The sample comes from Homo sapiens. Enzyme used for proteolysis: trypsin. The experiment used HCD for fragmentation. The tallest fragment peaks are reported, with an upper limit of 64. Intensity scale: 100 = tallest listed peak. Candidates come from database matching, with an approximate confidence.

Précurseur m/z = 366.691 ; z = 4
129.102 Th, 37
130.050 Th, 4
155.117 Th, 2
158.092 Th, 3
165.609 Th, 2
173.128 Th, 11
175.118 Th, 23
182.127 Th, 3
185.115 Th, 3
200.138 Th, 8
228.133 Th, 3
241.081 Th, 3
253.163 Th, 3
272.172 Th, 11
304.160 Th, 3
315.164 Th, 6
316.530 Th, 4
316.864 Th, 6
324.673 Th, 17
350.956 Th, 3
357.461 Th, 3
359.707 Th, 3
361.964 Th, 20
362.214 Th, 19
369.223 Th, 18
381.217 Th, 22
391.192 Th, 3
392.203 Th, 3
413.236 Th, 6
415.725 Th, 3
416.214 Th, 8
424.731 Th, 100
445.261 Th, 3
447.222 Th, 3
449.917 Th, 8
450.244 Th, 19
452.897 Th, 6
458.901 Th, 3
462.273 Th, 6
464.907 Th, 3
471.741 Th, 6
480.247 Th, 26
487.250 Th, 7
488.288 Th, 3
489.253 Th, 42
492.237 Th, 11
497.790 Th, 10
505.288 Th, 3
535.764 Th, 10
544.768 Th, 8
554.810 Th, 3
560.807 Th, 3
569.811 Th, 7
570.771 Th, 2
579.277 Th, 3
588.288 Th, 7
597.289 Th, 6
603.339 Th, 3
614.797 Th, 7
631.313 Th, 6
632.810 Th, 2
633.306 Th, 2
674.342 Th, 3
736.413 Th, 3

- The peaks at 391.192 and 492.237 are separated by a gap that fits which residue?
  The gap is 101.045, which matches threonine (T), residue mass 101.048.

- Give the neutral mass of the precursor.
  M = (m/z − 1.00728) × 4 = 1462.735 Da.

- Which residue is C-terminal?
  Arginine, symbol R.

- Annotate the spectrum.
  [(175.12, "y1"), (304.16, "y2"), (391.19, "y3"), (492.24, "y4"), (324.67, "y5 2+"), (381.22, "y6 2+"), (424.73, "y7 2+"), (489.25, "y8 2+"), (597.29, "y10 2+"), (632.81, "y11 2+"), (464.91, "y12 3+"), (200.14, "b2"), (487.25, "b5"), (158.09, "y1-NH3"), (631.31, "y5-NH3"), (415.73, "y7-H2O 2+"), (416.21, "y7-NH3 2+"), (480.25, "y8-H2O 2+"), (544.77, "y9-H2O 2+"), (588.29, "y10-H2O 2+"), (182.13, "b2-H2O"), (253.16, "b3-H2O"), (633.31, "y11 2+ isotope")]

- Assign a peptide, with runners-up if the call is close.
  * AKASEESLRTSER (prob. 99%)

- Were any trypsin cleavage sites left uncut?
  It contains 2, located after K2 and R9.